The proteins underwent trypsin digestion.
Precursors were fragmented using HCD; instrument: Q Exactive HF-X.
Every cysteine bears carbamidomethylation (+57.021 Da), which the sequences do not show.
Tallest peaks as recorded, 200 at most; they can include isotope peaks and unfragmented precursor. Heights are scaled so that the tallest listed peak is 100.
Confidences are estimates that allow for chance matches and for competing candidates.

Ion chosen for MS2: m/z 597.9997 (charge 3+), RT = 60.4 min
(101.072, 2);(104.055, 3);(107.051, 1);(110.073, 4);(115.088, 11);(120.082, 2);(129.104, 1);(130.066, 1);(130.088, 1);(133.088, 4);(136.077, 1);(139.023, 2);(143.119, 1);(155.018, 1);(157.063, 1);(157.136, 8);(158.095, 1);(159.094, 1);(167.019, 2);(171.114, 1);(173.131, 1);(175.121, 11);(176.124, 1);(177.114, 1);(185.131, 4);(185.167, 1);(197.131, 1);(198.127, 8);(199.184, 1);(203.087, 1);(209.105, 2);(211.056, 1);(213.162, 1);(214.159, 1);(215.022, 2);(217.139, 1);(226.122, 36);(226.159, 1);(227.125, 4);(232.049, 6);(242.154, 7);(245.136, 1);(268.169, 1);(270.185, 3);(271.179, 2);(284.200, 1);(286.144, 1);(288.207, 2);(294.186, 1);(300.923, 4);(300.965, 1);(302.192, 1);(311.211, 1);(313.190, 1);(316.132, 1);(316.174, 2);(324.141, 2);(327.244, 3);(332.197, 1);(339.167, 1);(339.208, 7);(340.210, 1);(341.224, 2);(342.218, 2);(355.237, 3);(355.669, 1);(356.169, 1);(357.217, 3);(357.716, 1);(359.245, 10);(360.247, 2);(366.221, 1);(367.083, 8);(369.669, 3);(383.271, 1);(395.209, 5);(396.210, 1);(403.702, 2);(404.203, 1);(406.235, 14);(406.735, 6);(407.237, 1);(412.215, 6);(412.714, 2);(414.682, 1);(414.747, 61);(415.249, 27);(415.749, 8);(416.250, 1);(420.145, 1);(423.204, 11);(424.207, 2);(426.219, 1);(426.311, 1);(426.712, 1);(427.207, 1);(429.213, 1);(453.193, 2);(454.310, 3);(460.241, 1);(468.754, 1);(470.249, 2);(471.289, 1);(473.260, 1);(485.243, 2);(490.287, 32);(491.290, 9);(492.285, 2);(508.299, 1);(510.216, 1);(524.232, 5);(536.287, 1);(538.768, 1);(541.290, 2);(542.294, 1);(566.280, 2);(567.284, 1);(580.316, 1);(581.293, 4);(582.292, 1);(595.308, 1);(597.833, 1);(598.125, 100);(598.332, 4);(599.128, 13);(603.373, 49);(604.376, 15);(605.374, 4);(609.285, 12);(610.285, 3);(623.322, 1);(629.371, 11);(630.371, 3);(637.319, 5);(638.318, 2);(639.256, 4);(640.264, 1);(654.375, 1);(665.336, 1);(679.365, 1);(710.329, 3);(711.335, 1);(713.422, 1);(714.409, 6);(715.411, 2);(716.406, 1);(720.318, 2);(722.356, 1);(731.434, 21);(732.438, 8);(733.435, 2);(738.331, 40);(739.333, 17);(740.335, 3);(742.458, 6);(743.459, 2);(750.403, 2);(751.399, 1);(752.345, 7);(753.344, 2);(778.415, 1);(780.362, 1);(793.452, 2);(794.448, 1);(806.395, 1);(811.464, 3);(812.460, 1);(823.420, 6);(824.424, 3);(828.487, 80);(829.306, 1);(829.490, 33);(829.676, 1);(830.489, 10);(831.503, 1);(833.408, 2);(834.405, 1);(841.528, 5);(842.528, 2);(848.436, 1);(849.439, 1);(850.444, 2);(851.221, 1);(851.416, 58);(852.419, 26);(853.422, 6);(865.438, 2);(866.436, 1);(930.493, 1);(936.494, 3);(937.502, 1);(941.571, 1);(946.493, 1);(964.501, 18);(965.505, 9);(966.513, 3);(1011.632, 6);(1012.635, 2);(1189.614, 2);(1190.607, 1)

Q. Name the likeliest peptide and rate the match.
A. VDAHWEIIPQIMAIR
Confidence in the match: almost certain

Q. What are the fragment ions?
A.
ion	m/z
y1	175.121
y2	288.207
y3	359.245
y4	490.287
y5	603.373
y5++	302.192
y6	731.434
y6++	366.221
y7	828.487
y7++	414.747
y8	941.571
y8++	471.289
b3	286.144
b4	423.204
b5	609.285
b6	738.331
b6++	369.669
b7	851.416
b8	964.501
b10	1189.614
b10++	595.308
y1-NH3	158.095
y2-NH3	271.179
y3-NH3	342.218
y4-NH3	473.260
y6-NH3	714.409
y7-NH3	811.464
y7-NH3++	406.235
b6-H2O	720.318
b7-H2O	833.408
b8-H2O	946.493
a4	395.209
a5	581.293
a7	823.420
int(PQ-CO)	198.127
int(MA)	203.087
int(AH)	209.105
int(IM-CO)	217.139
int(PQ)	226.122
int(IM)	245.136
int(WE)	316.132
int(IMA)	316.174
int(IPQ)	339.208
int(HWE)	453.193
int(PQIM)	470.249
int(DAHW)	510.216
int(AHWE)	524.232
int(PQIMA)	541.290
int(HWEI)	566.280
int(PQIMAI)	654.375
Imm-Q	101.072
Imm-M	104.055
Imm-H	110.073
Imm-W	159.094
y1 isotope	176.124
int(PQ) isotope	227.125
int(IPQ) isotope	340.210
y3 isotope	360.247
a4 isotope	396.210
y7-NH3++ isotope	406.735
y7-NH3++ 2nd isotope	407.237
y7++ isotope	415.249
y7++ 2nd isotope	415.749
y7++ 3rd isotope	416.250
b4 isotope	424.207
y4 isotope	491.290
int(PQIMA) isotope	542.294
int(HWEI) isotope	567.284
a5 isotope	582.292
y5 isotope	604.376
y5 2nd isotope	605.374
b5 isotope	610.285
y6-NH3 isotope	715.411
y6 isotope	732.438
y6 2nd isotope	733.435
b6 isotope	739.333
b6 2nd isotope	740.335
y7-NH3 isotope	812.460
a7 isotope	824.424
y7 isotope	829.490
y7 2nd isotope	830.489
b7-H2O isotope	834.405
b7 isotope	852.419
b7 2nd isotope	853.422
b8 isotope	965.505
b8 2nd isotope	966.513
b10 isotope	1190.607
Likely interfering peptide: AIGLVLPSLQGK [z=2] - b2 185.131, b3 242.154, y3 332.197, b4 355.237, b5 454.310, y6 629.371, y7 742.458, y8 841.528, y10 1011.632